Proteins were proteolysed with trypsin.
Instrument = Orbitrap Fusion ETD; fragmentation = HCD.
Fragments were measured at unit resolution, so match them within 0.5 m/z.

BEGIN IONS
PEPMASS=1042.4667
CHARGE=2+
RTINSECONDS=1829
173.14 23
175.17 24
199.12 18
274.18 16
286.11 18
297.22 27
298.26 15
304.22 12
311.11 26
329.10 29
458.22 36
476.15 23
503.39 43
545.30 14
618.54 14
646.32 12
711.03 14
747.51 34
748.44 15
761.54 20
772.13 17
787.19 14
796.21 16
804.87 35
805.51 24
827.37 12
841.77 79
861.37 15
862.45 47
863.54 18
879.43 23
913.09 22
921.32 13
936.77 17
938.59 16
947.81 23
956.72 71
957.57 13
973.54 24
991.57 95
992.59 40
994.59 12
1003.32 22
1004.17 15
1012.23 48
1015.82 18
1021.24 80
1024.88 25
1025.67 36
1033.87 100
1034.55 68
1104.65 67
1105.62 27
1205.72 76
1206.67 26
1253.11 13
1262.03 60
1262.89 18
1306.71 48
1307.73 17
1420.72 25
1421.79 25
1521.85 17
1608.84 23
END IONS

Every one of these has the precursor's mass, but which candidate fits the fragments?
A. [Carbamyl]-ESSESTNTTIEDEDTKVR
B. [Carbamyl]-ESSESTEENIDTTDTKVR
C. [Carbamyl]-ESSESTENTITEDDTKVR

A; [Carbamyl]-ESSESTNTTIEDEDTKVR. Tally of matched b and y ions: 21 for A, 15 for B and 16 for C.

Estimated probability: 85%
Peak annotations: parent-18(2+) 1033.87; y8 991.57; y10 1205.72; y17(2+) 956.72; y9 1104.65; y11 1306.71; y7 862.45; y4 503.39; y8 iso1 992.59; b4-18 458.22; y14(2+) 804.87; y6 747.51; b3-18 329.10; y9 iso1 1105.62; y10 iso1 1206.67; y12 1420.72; y12 iso1 1421.79; y8-18 973.54; y1 175.17; y14 1608.84; b1 173.14; b4 476.15; b8 879.43; y16(2+) 913.09; y13(2+) 761.54; y7 iso1 863.54; y11 iso1 1307.73; y13 1521.85; y2 274.18; y6 iso1 748.44; b8-18 861.37; y12(2+) 711.03; y5 618.54; b5-18 545.30; b6-18 646.32